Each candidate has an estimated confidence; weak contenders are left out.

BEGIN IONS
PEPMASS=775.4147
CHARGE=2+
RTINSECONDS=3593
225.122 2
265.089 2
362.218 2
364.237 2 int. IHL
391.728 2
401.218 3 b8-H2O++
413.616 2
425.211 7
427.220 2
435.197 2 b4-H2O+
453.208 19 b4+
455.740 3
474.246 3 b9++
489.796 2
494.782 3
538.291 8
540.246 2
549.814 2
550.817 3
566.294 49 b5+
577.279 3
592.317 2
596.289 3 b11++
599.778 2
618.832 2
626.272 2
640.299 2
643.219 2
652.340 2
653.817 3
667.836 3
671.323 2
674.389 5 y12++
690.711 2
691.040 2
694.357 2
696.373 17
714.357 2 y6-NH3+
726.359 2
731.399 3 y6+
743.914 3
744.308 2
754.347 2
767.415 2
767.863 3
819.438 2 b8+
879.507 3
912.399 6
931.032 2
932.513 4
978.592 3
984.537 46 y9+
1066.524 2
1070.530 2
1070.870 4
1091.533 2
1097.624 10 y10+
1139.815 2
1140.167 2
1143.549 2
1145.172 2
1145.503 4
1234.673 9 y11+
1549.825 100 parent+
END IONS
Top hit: SDIHLPGVQEDLVK
Chance of being right: 99%
Other contenders: none
Monoisotopic mass: 1548.8148 Da
Precursor error: +0.0 ppm
Explained intensity: 64%
Bonds covered: 7 of 13
Neutral mass: 1548.815 Da
Order not shown by the fragments: S1-D2, P6-V8, E10-D11, L12-K14

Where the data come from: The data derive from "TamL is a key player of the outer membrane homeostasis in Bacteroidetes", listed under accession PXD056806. The sample material stems from Flavobacterium johnsoniae. Sample conditions: medium: CYE medium. Proteins were cut into peptides with trypsin. Run on timsTOF Pro.